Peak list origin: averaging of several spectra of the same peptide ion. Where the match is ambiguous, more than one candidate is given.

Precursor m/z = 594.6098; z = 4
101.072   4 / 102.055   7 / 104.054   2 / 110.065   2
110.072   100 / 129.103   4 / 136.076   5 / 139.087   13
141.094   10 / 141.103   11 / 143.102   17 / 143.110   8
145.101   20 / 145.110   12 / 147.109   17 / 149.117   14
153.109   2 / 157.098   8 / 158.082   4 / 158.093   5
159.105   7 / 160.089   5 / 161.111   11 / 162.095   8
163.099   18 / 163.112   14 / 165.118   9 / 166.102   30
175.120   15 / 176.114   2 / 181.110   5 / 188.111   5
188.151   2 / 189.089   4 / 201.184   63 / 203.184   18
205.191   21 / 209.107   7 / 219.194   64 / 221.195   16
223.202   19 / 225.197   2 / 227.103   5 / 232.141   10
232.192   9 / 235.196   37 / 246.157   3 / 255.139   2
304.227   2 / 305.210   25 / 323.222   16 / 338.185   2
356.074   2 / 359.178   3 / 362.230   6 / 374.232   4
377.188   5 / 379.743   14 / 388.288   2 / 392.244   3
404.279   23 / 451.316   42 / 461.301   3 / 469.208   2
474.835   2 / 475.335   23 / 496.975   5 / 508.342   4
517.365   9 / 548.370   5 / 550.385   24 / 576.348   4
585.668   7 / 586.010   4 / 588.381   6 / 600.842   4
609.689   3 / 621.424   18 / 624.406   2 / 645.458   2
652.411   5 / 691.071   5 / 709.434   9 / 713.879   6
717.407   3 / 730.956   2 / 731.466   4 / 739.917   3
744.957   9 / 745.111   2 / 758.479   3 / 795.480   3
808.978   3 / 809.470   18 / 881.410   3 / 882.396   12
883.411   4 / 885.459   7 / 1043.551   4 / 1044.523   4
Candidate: (+304.21)-VLK(+304.21)PEAGNAEHAVK(+304.21) - 99%
Elemental formula: C85[13C]21H179N28[15N]3O29
Matched intensity: 33%
Backbone bonds with an ion: 11 of 13
Protein match: Phosphoglucomutase (pgm, P36938)
Location: 28-41
Protein's organism: Escherichia coli
Stretches of unproven order: P4-E5, A6-G7
Identified fragments: Imm-E at 102.055 | Imm-H at 110.072 | tag ion at 305.210 | y4^2 at 379.743 | b1 at 404.279 | y1 at 451.316 | PEAGN internal at 469.208 | b3^2 at 475.335 | b2 at 517.365 | y2 at 550.385 | b11^3 at 585.668 | b11^3 M+1 at 586.010 | b5^2 at 588.381 | y3 at 621.424 | b7^2 at 652.411 | b8^2 at 709.434 | y11^2 at 713.879 | b9^2 at 744.957 | y4 at 758.479 | b10^2 at 809.470

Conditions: In terms of species, the sample is from Escherichia coli. The method of fragmentation was HCD.